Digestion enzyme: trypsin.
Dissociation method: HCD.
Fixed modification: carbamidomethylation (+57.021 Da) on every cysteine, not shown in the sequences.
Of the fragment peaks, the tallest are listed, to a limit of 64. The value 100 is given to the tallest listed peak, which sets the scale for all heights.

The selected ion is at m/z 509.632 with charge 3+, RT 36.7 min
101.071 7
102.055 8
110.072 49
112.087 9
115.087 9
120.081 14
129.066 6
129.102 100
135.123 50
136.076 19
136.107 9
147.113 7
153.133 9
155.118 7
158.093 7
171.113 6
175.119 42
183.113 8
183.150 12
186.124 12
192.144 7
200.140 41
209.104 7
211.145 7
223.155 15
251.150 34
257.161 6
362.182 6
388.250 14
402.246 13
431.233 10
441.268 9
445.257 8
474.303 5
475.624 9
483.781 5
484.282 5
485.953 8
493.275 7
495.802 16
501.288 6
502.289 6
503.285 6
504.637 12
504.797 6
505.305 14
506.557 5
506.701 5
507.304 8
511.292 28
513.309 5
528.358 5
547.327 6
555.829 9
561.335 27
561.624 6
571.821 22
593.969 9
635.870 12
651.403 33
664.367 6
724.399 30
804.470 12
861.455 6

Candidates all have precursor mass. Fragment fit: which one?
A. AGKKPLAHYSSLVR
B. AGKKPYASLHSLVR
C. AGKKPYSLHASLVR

The answer is A.

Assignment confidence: 99%
Annotation: H immonium (110.072), y1+ (175.119), y6+ (724.399), y5+ (561.335), y10++ (571.821), Y immonium (136.076), b3-H2O++ (120.081), b8++ (402.246), y11++ (635.870), y7++ (431.233), R-NH3 immonium (112.087), y13+++ (485.953), a2+ (101.071), y1-NH3+ (158.093), b2+ (129.066), b3+ (257.161), y7+ (861.455), y4+ (474.303), b9++ iso1 (484.282), b9++ (483.781)